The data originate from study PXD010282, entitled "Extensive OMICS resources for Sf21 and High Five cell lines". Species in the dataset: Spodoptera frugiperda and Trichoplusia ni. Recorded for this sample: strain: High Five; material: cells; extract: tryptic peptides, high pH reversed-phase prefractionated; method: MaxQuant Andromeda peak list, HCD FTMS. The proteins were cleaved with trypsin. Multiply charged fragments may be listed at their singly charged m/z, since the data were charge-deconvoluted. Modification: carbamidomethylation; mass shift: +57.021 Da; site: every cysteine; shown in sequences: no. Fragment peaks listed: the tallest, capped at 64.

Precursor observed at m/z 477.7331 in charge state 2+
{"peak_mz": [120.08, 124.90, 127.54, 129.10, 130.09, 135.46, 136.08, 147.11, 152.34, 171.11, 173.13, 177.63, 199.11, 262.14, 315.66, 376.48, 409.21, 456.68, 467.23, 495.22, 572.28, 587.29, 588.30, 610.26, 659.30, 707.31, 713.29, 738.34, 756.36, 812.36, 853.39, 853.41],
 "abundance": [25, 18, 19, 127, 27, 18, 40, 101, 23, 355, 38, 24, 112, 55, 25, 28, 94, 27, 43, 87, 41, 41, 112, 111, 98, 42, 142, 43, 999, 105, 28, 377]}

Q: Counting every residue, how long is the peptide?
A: 8 residues in total.

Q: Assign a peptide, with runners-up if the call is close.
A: TPPSYFDK
P(correct): 99%

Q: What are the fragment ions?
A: 120.08 [F immonium], 129.10 [y1-H2O], 130.09 [y1-NH3], 136.08 [Y immonium], 147.11 [y1], 171.11 [a2], 199.11 [b2], 262.14 [y2], 409.21 [y3], 572.28 [y4], 659.30 [y5], 707.31 [internal-PPSYFD], 738.34 [y6-H2O], 756.36 [y6], 853.41 [y7]

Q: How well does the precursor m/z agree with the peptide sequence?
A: The m/z calculates to 477.7320, so the error is +2.3 ppm.